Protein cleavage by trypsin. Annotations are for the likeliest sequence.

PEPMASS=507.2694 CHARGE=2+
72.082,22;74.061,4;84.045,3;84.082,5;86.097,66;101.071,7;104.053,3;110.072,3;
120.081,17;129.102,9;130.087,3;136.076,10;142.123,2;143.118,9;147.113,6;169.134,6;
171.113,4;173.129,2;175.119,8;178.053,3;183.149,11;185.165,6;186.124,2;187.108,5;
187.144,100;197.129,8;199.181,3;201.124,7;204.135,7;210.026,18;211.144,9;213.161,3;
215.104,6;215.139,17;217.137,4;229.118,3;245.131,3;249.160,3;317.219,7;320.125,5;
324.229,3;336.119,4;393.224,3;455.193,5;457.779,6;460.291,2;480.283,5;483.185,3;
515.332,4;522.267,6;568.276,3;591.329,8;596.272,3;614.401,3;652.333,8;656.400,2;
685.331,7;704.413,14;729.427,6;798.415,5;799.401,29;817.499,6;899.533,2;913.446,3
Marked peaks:
| m/z | ion |
|---|---|
| 147.113 | y1 |
| 204.135 | y2 |
| 317.219 | y3 |
| 480.283 | y4 |
| 652.333 | y6 |
| 799.401 | y7 |
| 215.139 | b2 |
| 129.102 | y1-H2O |
| 130.087 | y1-NH3 |
| 186.124 | y2-H2O |
| 187.108 | y2-NH3 |
| 197.129 | b2-H2O |
| 74.061 | a1 |
| 187.144 | a2 |
| 143.118 | internal LG-CO |
| 171.113 | internal LG |
| 320.125 | internal FGD |
| 336.119 | internal GDY |
| 483.185 | internal FGDY |
| 84.082 | imm K-NH3 |
| 86.097 | imm L/I |
| 120.081 | imm F |
| 136.076 | imm Y |
Top hit: TIFGDYLGK 0.99
PTMs: none; Calculated monoisotopic mass: 1012.5229 Da; Precursor mass error: +1.3 ppm; Intensity explained: 59%